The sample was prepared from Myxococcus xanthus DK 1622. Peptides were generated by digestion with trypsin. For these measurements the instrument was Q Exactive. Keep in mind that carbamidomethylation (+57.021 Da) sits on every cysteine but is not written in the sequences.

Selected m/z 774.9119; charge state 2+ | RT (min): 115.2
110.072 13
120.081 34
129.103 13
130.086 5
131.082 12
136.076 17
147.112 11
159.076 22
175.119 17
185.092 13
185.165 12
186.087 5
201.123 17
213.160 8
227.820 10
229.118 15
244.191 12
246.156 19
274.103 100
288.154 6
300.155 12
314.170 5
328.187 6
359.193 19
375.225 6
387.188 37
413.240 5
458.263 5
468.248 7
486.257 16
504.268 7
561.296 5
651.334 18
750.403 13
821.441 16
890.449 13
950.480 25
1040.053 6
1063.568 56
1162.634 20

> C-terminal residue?
K (lysine).

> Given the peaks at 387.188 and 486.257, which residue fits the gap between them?
Spacing 99.069 -> valine (V), residue mass 99.068.

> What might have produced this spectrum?
SADLVIEAVFEDLK
Estimated probability: 99%

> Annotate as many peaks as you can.
b3 at 274.10 | y9 at 1063.57 | b4 at 387.19 | imm(F) at 120.08 | y8 at 950.48 | b2 at 159.08 | y10 at 1162.63 | a4 at 359.19 | y5 at 651.33 | int. DL-CO at 201.12 | b5 at 486.26 | y7 at 821.44 | int. DL at 229.12 | y6 at 750.40 | y1-H2O at 129.10 | a2 at 131.08 | int. ADL at 300.16 | int. LV-CO at 185.17 | y1 at 147.11 | int. LV at 213.16 | b5-H2O at 468.25 | y4 at 504.27 | int. DLV at 328.19 | y3 at 375.23 | int. IEA at 314.17 | y1-NH3 at 130.09 | int. VIEA at 413.24 | a5 at 458.26

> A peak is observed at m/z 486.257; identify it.
That peak, m/z 486.257, is b5: the first 5 residues (SADLV), charge 1+.

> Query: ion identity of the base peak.
You are looking at b3 at m/z 274.103, which corresponds to the first 3 residues (SAD), charge 1+.